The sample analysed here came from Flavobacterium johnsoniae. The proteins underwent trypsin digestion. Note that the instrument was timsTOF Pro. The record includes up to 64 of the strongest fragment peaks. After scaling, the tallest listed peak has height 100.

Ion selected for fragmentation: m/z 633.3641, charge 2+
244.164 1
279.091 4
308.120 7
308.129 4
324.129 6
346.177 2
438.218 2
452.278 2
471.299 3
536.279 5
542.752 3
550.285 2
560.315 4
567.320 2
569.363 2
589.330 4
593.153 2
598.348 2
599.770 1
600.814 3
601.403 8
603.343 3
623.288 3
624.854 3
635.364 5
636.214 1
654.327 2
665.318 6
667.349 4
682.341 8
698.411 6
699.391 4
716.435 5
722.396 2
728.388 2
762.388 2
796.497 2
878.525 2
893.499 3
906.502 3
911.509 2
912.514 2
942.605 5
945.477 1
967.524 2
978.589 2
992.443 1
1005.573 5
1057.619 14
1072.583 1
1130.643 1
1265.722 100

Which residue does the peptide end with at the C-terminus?
Lysine, symbol K.

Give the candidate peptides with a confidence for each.
AHDLLDKLVNK [confident]

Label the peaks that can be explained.
y5 at 601.403, y6 at 716.435, y8 at 942.605, y9 at 1057.619, b3 at 324.129, b6 at 665.318, b8 at 906.502, b9 at 1005.573, b10^2 at 560.315, y6-18 at 698.411, y6-17 at 699.391, y10-17^2 at 589.330, precursor-17^2 at 624.854, precursor at 1265.722

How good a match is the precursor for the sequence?
Calculation gives m/z 633.3642, hence an error of -0.2 ppm.

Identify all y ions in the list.
y5, y6, y8 and y9.